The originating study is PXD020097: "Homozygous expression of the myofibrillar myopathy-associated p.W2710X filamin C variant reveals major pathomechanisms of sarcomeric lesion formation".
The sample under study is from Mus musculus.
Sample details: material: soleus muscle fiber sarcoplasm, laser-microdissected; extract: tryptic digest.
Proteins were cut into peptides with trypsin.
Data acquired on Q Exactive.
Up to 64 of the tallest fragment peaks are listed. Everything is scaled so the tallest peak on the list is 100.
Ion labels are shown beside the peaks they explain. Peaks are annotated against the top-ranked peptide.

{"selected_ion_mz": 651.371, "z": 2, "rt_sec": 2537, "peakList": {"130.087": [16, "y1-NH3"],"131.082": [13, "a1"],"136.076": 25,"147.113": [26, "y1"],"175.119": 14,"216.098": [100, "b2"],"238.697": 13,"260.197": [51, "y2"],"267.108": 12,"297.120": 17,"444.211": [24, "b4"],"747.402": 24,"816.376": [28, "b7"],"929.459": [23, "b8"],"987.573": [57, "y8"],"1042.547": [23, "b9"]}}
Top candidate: [+57.0215]-TGVEKDEIILK (likely, 70%) or none of these (long shot, 30%)
Precursor neutral mass: 1300.727 Da